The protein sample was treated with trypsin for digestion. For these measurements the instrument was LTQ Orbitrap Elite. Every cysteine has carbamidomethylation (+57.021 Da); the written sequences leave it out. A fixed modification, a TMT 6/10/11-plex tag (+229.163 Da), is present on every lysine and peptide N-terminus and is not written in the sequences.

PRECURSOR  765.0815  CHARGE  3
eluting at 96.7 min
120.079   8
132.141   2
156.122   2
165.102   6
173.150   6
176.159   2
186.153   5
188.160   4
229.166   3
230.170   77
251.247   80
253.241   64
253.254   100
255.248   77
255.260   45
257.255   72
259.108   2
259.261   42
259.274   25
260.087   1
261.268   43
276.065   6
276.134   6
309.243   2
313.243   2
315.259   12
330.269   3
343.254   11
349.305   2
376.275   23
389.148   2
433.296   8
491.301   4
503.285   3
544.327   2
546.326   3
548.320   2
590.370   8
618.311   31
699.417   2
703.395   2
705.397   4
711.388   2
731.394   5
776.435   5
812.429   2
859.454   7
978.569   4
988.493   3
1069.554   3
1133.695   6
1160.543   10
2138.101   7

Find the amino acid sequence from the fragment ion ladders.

The precursor at m/z 765.0815, charge 3+, has a neutral mass of 2292.223 Da.

y series read C-terminus first; origin at water plus a proton (19.018):
y1 376.275: +357.257 = K(+229.16)
y2 491.301: +115.026 = D
y3 590.370: +99.069 = V
y4 705.397: +115.027 = D
y5 776.435: +71.038 = A
y6 1133.695: +357.260 = K(+229.16)
MH+ exceeds the last y ion by 1159.53, corresponding to a gap of unknown composition

The b ions, taken from the N-terminus, build up from a proton (1.007):
b1 343.254: +342.247 = L/I with the terminal +229.16
b2 503.285: +160.031 = C(+57.02)
b3 618.311: +115.026 = D
b4 731.394: +113.083 = L/I
b5 859.454: +128.060 = Q
b6 988.493: +129.039 = E
b8 1160.543: +172.050 = a gap that may be D + G (this step gives no order)

Result: LCDLQE[172.050 Da]KADVDK, incomplete where a mass is shown. I and L are not distinguished.

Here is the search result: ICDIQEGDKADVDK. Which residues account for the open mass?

The gap of 172.050 is GD, calculated 172.048.
Calculated mass 2292.224 Da; observed 2292.223 Da.

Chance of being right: 99%
Peak identities: 376.275 [y1] | 491.301 [y2] | 590.370 [y3] | 705.397 [y4] | 776.435 [y5] | 1133.695 [y6] | 343.254 [b1] | 503.285 [b2] | 618.311 [b3] | 731.394 [b4] | 859.454 [b5] | 988.493 [b6] | 1160.543 [b8] | 315.259 [a1] | 703.395 [a4] | 230.170 [tag ion]